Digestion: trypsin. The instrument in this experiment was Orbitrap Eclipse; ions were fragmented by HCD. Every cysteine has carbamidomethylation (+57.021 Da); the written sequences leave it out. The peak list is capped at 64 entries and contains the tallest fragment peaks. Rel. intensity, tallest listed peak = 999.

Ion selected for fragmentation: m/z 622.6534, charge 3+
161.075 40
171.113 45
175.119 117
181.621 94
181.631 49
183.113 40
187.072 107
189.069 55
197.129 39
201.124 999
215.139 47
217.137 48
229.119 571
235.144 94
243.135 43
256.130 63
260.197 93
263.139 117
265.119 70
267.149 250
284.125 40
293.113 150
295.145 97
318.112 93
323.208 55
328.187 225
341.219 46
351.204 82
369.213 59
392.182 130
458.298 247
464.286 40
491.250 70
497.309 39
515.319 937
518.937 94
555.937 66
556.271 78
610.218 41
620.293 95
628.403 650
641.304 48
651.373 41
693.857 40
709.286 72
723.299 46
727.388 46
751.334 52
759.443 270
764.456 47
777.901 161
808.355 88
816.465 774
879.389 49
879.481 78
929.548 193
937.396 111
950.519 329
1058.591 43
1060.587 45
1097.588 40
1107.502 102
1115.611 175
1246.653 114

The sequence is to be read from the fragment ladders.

In neutral form, the 3+ precursor at m/z 622.6534 has a mass of 1864.938 Da.

y-ion series, C-terminus onward, starting at 19.018 (water plus a proton):
y2 260.197: +241.179 = possibly K + L/I
y4 458.298: +198.101 = possibly P + T
y5 515.319: +57.021 = G
y6 628.403: +113.084 = L/I
y7 759.443: +131.040 = M
y8 816.465: +57.022 = G
y9 929.548: +113.083 = L/I
y10 1058.591: +129.043 = E
y11 1115.611: +57.020 = G
y12 1246.653: +131.042 = M
From the end of the y ladder to the whole peptide (MH+): 619.29 = a stretch that the mass alone does not identify

Series: b; read from: N-terminus; start: a proton (1.007):
b2 229.119: +228.112 = possibly D + L/I, or E + V, or M + P
b3 328.187: +99.068 = V
b4 491.250: +163.063 = Y
b5 620.293: +129.043 = E
b6 751.334: +131.041 = M
b7 808.355: +57.021 = G
b8 937.396: +129.041 = E
b10 1107.502: +170.106 = possibly A + V, or G + L/I

Reading, N- to C-terminus: [228.112 Da]VYEMGELGMLG[198.101 Da][241.179 Da] (unresolved stretches are given as masses). I and L are not distinguished.

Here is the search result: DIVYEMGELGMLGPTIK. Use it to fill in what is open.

The gap of 228.112 is DI, calculated 228.111.
The gap of 198.101 is PT, calculated 198.100.
The gap of 241.179 is IK, calculated 241.179.
The peptide's calculated mass is 1864.931 Da.

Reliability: 0.99
Peak identities: 161.075 is MG-CO internal; 171.113 is LG internal; 187.072 is GE internal; 189.069 is MG internal; 197.129 is TI-H2O internal; 201.124 is a2; 215.139 is TI internal; 229.119 is b2; 235.144 is VY-CO internal; 243.135 is EL internal; 256.130 is GPT internal; 260.197 is y2; 263.139 is VY internal; 265.119 is YE-CO internal; 293.113 is YE internal; 318.112 is EMG internal; 328.187 is b3; 369.213 is LGPT internal; 392.182 is VYE internal; 458.298 is y4; 491.250 is b4; 497.309 is y5-H2O; 515.319 is y5; 620.293 is b5; 628.403 is y6; 751.334 is b6; 759.443 is y7; 808.355 is b7; 816.465 is y8; 929.548 is y9; 937.396 is b8; 1058.591 is y10; 1107.502 is b10; 1115.611 is y11; 1246.653 is y12
Looks chimeric with: FFADLLDYIK (2+), giving 295.145 is b2; 651.373 is y5; 764.456 is y6; 879.481 is y7; 950.519 is y8; 1097.588 is y9